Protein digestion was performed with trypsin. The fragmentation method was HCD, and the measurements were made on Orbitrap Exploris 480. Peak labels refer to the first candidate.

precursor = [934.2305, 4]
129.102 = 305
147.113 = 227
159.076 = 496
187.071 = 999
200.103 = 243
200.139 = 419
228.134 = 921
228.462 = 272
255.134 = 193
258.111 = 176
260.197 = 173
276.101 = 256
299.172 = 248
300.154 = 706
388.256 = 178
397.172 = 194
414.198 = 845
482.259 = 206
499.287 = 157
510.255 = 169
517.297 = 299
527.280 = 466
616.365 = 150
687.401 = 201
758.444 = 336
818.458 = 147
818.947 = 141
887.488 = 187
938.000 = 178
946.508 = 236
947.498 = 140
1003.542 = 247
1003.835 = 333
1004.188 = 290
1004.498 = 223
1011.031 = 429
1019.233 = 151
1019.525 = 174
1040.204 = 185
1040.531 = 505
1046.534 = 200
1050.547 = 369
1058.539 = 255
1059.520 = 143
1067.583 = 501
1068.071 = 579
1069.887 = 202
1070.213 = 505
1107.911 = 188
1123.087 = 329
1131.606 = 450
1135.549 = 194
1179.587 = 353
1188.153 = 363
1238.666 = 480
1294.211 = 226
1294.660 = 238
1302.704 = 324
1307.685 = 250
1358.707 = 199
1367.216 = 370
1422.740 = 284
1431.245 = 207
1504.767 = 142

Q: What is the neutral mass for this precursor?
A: Neutral mass = 4 × (m/z − 1.00728) = 3732.893 Da.

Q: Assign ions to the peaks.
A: y1 at 147.113, y2 at 260.197, y3 at 388.256, y4 at 517.297, y5 at 616.365, y6 at 687.401, y7 at 758.444, y8 at 887.488, y9 at 1050.547, y10 at 1179.587, y11 at 1307.685, y14(2+) at 818.458, y16(2+) at 946.508, y17(2+) at 1011.031, y18(2+) at 1067.583, y19(2+) at 1131.606, y20(2+) at 1188.153, y21(2+) at 1238.666, y22(2+) at 1302.704, y23(2+) at 1367.216, y24(2+) at 1431.245, y25(2+) at 1504.767, y27(3+) at 1069.887, b2 at 187.071, b3 at 300.154, b4 at 414.198, b5 at 527.280, y1-18 at 129.102, y4-18 at 499.287, y16-17(2+) at 938.000, y19-17(2+) at 1123.087, y23-17(2+) at 1358.707, y24-17(2+) at 1422.740, b4-17 at 397.172, b5-17 at 510.255, a2 at 159.076, int(AQ) at 200.103, int(LN-28) at 200.139, int(LN) at 228.134, int(QE) at 258.111, int(QM[Oxidation]) at 276.101, int(ALN) at 299.172, y27(3+)+i at 1070.213

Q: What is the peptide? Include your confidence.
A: {"DALNLAQM[Oxidation]QEQTLQLEQQSKLKEYEAAVEQLK": 0.99}